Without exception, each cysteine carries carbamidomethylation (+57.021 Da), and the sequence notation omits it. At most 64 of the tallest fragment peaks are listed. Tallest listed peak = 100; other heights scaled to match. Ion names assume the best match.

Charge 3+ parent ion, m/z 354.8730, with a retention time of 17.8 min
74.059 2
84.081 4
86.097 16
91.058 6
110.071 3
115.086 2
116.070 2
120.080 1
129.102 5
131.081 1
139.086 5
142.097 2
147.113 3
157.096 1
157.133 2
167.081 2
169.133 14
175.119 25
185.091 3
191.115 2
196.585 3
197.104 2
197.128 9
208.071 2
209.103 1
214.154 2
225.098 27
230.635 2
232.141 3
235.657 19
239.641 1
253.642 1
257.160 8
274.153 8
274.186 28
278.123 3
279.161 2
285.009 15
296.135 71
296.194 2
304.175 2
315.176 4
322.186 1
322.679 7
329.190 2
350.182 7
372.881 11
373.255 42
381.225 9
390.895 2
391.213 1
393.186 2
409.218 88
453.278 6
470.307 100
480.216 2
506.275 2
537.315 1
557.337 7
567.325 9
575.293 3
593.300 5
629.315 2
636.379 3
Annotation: 86.10 = Imm-L/I, 110.07 = Imm-H, 157.10 = internal PS-CO, 167.08 = internal PS-H2O, 169.13 = internal PV-CO, 175.12 = y_1, 185.09 = internal PS, 197.10 = a_2, 197.13 = internal PV, 209.10 = internal HA, 225.10 = b_2, 235.66 = y_4++, 253.64 = b_5++, 257.16 = y_2-NH3, 274.19 = y_2, 278.12 = b_3-H2O, 296.14 = b_3, 296.19 = internal PVV, 322.19 = internal HAL, 373.26 = y_3, 381.23 = a_4, 391.21 = b_4-H2O, 409.22 = b_4, 453.28 = y_4-NH3, 470.31 = y_4, 506.28 = b_5, 557.34 = y_5, 575.29 = b_6-H2O, 593.30 = b_6, 636.38 = y_6-H2O
ID: SHALPSPVVR
Reliability: secure, 99%
Runners-up: -
Formula: C47H79N15O13 | Calculated mass: 1061.5982 Da | Error: -0.9 ppm | Intensity explained: 80% | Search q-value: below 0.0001 | Protein: Phenylalanine ammonia-lyase (SMACR_05651, A0A8S8ZFE3) | Taxon: Sordaria macrospora | Order taken from the database: S1-H2

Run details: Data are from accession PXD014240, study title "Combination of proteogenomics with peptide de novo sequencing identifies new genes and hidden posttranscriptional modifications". Sample: Sordaria macrospora. Sample details: strain: R19027 (wild type); genotype: wild type; genome: PRJNA391581; material: mycelium; time: 7 days; medium: BMM liquid medium; method: trypsin digestion, pH 8. The protease here was trypsin.